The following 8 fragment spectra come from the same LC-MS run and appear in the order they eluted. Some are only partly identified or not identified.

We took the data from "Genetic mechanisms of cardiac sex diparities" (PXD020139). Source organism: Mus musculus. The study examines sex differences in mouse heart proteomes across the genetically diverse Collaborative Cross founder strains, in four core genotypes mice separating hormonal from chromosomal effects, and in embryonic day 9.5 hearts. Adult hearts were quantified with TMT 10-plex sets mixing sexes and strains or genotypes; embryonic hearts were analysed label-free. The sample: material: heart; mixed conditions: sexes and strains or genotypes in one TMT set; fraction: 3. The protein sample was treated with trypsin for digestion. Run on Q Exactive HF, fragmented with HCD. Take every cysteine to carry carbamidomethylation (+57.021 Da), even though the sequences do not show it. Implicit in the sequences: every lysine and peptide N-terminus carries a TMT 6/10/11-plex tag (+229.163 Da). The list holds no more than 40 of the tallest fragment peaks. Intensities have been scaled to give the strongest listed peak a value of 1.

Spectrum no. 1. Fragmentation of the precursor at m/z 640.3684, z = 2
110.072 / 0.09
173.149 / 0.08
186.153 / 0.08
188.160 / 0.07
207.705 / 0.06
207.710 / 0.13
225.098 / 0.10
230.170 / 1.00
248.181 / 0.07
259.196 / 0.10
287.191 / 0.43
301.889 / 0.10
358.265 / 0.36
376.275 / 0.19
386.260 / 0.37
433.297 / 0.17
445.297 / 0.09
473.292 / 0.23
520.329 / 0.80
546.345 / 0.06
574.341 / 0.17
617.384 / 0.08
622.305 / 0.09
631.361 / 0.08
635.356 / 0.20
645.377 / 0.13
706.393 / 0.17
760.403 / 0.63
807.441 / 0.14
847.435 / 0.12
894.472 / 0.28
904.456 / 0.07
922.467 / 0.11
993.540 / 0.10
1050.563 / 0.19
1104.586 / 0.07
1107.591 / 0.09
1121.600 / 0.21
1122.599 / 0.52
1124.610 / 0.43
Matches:
#1 GVSTADSGK: 99%
Matched peaks: cleaved tag 230.17; y3+ 520.33; b6+ 760.40; b1+ 287.19; b2+ 386.26; a2+ 358.27; y7+ 894.47; b3+ 473.29; y4+ 635.36; y1+ 376.28; y2+ 433.30; b4+ 574.34; y5+ 706.39; y6+ 807.44; b5+ 645.38; b7+ 847.44; y8+ 993.54; a1+ 259.20; a3+ 445.30; a5+ 617.38; parent-H2O++ 631.36; b8+ 904.46; a4+ 546.35

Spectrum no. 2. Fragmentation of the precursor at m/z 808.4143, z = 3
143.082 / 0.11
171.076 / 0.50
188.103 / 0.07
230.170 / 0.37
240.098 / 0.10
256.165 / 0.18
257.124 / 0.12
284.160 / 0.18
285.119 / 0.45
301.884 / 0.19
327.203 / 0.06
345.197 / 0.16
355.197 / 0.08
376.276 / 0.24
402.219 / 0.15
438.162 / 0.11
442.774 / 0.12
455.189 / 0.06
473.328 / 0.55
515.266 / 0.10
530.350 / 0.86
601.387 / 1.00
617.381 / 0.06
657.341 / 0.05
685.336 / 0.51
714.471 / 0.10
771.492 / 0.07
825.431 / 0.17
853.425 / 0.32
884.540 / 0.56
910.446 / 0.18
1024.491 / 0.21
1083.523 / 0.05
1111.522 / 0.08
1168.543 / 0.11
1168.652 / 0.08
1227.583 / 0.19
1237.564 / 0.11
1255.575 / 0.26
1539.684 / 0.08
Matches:
#1 DGP(+15.99)P(+15.99)GPAGNSGSP(+15.99)GNP(+15.99)GIAGPK: 75%
Matched peaks: y4+ 601.39; y3+ 530.35; y7+ 884.54; y2+ 473.33; b5+ 685.34; internal GP(+15.99) 171.08; internal P(+15.99)GN 285.12; cleaved tag 230.17; b7+ 853.43; b12+ 1255.58; y1+ 376.28; b9+ 1024.49; a12+ 1227.58; internal P(+15.99)GI 284.16; b8+ 910.45; a7+ 825.43; b1+ 345.20; b2+ 402.22; y7++ 442.77; b11+ 1168.54; b12-H2O+ 1237.56; internal GP(+15.99)-CO 143.08; y5+ 714.47; b3+ 515.27; b10+ 1111.52; y10+ 1168.65; b15+ 1539.68; internal P(+15.99)GIA 355.20; y6+ 771.49; internal P(+15.99)GNP(+15.99)G 455.19; a5+ 657.34; a10+ 1083.52

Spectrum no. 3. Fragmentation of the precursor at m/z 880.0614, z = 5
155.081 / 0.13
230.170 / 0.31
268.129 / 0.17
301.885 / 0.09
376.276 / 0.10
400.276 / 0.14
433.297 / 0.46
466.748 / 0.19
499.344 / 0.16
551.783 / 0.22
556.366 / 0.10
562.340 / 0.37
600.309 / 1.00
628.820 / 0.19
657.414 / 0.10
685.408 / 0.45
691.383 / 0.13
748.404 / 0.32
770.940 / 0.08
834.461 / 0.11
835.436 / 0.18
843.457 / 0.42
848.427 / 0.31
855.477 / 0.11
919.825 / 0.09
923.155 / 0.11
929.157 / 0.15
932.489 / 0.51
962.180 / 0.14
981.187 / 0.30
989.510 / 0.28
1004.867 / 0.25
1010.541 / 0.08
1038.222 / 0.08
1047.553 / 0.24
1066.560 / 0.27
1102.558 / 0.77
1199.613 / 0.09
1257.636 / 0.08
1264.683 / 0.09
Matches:
#1 GLVGEP(+15.99)GP(+15.99)AGSKGESGNKGEP(+15.99)GSVGAQGPP(+15.99)GPSGEEGK: 75%
Matched peaks: y10++ 600.31; y9+ 1102.56; y7+ 932.49; y2+ 433.30; b5+ 685.41; b20+++ 843.46; y3+ 562.34; y5+ 748.40; cleaved tag 230.17; b25+++ 981.19; y8+ 989.51; b28+++ 1066.56; b26+++ 1004.87; b27+++ 1047.55; y9++ 551.78; y7++ 466.75; y11++ 628.82; y6+ 835.44; internal GPP(+15.99) 268.13; b3+ 499.34; b23+++ 929.16; b2+ 400.28; b24+++ 962.18; internal GP 155.08; y4+ 691.38; b7+ 855.48; y1+ 376.28; a5+ 657.41; b4+ 556.37; y10+ 1199.61; b20++ 1264.68; b12++ 770.94

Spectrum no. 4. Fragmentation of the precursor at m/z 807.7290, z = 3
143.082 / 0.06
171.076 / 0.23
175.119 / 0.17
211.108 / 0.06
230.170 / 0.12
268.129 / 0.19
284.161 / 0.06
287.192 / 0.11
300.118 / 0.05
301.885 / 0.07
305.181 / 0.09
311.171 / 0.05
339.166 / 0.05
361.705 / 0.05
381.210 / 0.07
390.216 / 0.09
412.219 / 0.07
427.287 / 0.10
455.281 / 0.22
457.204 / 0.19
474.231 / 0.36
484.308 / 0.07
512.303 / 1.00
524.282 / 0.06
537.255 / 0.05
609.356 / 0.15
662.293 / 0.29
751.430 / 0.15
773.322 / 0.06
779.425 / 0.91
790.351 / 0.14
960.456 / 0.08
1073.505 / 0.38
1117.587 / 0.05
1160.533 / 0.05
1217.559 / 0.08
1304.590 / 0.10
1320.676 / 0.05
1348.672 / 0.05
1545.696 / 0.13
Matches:
#1 GPAGPP(+15.99)GPP(+15.99)GASGSP(+15.99)GLQGMP(+15.99)GER: 75%
Matched peaks: b4+ 512.30; b7+ 779.43; y10+ 1073.51; y4+ 474.23; y6+ 662.29; internal P(+15.99)G 171.08; b3+ 455.28; y4-NH3+ 457.20; internal GPP(+15.99) 268.13; y1+ 175.12; b5+ 609.36; a7+ 751.43; y7+ 790.35; y16+ 1545.70; cleaved tag 230.17; b1+ 287.19; y13+ 1304.59; a3+ 427.29; y12+ 1217.56; y9+ 960.46; a4+ 484.31; internal P(+15.99)GLQ 412.22; internal PP(+15.99) 211.11; internal P(+15.99)G-CO 143.08; internal P(+15.99)GL 284.16; y7-NH3+ 773.32; b11+ 1117.59; a14+ 1320.68; internal AGPP(+15.99) 339.17; b14+ 1348.67; internal P(+15.99)GE 300.12; y11+ 1160.53; y10++ 537.26

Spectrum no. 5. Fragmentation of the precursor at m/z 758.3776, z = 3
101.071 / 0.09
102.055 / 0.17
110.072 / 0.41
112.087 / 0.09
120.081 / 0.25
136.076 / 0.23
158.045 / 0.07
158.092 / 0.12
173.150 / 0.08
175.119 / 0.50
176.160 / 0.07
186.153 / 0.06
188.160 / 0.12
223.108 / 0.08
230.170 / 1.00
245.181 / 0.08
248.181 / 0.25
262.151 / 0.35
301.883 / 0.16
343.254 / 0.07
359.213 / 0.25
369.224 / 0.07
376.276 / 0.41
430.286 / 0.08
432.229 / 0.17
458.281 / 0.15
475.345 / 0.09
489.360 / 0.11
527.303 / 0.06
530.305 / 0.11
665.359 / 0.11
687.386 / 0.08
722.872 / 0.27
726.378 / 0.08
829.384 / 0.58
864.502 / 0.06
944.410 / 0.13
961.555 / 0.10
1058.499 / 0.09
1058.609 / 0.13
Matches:
#1 SDKYTFEN(+0.98)FQYESR: 85%
Matched peaks: cleaved tag 230.17; y6+ 829.38; y1+ 175.12; y2+ 262.15; b8++ 722.87; imm. F 120.08; imm. Y 136.08; b2+ 432.23; imm. E 102.06; y7+ 944.41; y1-NH3+ 158.09; b7++ 665.36; imm. R-NH3 112.09; imm. Q 101.07; b5++ 527.30

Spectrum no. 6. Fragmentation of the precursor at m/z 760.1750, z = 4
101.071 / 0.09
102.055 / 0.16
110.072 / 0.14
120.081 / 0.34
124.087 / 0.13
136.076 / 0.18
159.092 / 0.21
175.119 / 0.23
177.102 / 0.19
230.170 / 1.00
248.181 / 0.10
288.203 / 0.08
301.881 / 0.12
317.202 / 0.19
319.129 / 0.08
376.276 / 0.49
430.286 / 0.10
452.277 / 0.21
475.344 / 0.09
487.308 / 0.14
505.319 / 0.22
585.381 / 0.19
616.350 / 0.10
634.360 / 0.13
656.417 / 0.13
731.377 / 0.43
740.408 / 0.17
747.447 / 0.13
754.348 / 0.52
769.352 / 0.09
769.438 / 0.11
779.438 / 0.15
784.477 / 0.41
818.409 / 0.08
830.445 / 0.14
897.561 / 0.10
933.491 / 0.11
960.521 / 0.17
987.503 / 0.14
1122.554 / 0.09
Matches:
#1 SIGEDVYEKPISELDRLEEK via the M+1 peak: 99%
Matched peaks: cleaved tag 230.17; y1+ 376.28; b5+ 731.38; y2+ 505.32; y5++ 452.28; b1+ 317.20; imm. Y 136.08; b9++ 740.41; imm. E 102.06; y11++ 779.44; b3+ 487.31; b6+ 830.45; y3+ 634.36; y4+ 747.45; y15+++ 769.44; b2+ 430.29; b4+ 616.35; b8+ 1122.55

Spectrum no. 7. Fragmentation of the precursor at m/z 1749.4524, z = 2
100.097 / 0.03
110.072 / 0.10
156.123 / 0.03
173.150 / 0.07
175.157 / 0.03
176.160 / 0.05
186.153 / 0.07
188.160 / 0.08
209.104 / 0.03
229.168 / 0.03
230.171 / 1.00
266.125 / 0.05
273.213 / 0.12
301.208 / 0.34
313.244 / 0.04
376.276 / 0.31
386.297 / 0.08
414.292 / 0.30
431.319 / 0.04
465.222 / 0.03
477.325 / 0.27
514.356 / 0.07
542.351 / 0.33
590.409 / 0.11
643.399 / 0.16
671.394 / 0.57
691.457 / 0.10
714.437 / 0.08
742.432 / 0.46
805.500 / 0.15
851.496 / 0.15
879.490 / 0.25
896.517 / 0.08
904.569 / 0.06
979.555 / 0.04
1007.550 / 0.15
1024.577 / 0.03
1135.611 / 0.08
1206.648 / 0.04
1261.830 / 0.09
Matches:
#1 ALQEAHQQALDDLQAEEDKVNTLTK via the M+2 peak: 98%
Matched peaks: cleaved tag 230.17; b4+ 671.39; b5+ 742.43; b1+ 301.21; b3+ 542.35; y1+ 376.28; b2+ 414.29; y2+ 477.33; b6+ 879.49; a4+ 643.40; a6+ 851.50; b7+ 1007.55; y5+ 805.50; a1+ 273.21; y3+ 590.41; y4+ 691.46; imm. H 110.07; y7+ 1261.83; a5+ 714.44; a2+ 386.30; b8+ 1135.61; a3+ 514.36; y6+ 904.57; internal HQ 266.13; b9+ 1206.65; a7+ 979.56; internal AH 209.10; internal AHQQ 465.22

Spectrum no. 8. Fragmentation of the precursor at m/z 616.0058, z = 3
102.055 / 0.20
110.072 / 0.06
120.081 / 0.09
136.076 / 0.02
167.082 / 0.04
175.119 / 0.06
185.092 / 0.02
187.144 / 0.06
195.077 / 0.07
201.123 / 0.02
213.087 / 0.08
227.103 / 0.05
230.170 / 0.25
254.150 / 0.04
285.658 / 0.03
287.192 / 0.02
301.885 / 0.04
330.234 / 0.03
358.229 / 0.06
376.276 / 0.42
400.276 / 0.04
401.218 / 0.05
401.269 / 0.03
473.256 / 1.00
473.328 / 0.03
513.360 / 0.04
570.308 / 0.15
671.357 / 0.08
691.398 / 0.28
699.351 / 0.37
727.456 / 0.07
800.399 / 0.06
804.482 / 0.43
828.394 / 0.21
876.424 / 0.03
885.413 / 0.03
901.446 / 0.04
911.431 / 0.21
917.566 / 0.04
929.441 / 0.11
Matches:
#1 GADPEETILN(-17.03)AFK: 70%
Matched peaks: b3+ 473.26; y5+ 804.48; y1+ 376.28; b5+ 699.35; y4+ 691.40; cleaved tag 230.17; b7-H2O+ 911.43; b6+ 828.39; imm. E 102.06; b4+ 570.31; b7+ 929.44; imm. F 120.08; a5+ 671.36; internal DP 213.09; b2+ 358.23; a6+ 800.40; internal PE 227.10; y6+ 917.57; a7+ 901.45; a2+ 330.23; b1+ 287.19; internal DP-CO 185.09